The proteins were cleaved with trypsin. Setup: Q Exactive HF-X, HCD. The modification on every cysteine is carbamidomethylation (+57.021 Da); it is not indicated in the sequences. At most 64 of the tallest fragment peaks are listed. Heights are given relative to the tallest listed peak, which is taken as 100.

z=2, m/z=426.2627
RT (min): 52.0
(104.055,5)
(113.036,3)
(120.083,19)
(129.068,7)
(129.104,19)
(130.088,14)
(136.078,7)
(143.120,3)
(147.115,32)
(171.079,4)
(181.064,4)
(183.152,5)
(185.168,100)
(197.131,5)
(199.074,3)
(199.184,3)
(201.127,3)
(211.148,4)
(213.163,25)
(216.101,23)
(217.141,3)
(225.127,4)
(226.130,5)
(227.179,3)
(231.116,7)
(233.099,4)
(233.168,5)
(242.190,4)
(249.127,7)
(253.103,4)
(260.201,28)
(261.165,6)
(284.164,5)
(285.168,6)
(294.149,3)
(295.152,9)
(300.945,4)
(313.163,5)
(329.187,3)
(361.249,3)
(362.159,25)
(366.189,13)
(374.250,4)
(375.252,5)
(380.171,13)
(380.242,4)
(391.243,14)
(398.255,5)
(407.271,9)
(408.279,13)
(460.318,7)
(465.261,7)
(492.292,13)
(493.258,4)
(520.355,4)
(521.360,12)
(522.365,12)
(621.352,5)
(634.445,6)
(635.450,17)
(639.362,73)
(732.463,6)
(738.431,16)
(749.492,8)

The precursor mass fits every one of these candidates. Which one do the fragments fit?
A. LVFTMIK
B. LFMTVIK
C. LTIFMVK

Option A, LVFTMIK. Number of matched b and y ions: 7 for A, 5 for B and 2 for C.

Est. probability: 0.99
Peak assignments: 147.115 y1 | 260.201 y2 | 391.243 y3 | 492.292 y4 | 639.362 y5 | 738.431 y6 | 213.163 b2 | 129.104 y1-H2O | 130.088 y1-NH3 | 242.190 y2-H2O | 621.352 y5-H2O | 185.168 a2 | 231.116 int FT-H2O | 233.099 int TM | 249.127 int FT | 362.159 int FTM-H2O | 380.171 int FTM | 493.258 int FTMI | 104.055 imm(M) | 120.083 imm(F)